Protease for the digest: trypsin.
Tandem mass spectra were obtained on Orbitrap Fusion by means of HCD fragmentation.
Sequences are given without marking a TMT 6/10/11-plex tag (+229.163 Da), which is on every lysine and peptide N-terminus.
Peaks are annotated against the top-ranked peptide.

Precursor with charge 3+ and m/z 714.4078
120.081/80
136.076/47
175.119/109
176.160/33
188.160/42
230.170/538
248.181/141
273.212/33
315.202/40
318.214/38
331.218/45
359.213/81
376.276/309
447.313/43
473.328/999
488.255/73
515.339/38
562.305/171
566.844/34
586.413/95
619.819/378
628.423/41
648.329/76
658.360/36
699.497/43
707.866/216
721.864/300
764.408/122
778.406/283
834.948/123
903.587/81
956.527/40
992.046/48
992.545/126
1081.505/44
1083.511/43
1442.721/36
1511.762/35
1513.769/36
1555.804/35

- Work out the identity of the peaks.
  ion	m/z
y1	376.28
y2	473.33
y3	586.41
y4	699.50
y6	903.59
b1	359.21
b2	488.26
b5^2+	562.31
b6^2+	619.82
b7^2+	648.33
b8	1442.72
b8^2+	721.86
b9	1555.80
b9^2+	778.41
b10^2+	834.95
a1	331.22
imm F	120.08
imm Y	136.08
whole tag	230.17

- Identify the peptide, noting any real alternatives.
  EEYKDDGFLIPK 99%

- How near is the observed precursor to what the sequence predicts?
  The error is -0.4 ppm, given a calculated m/z of 714.4081.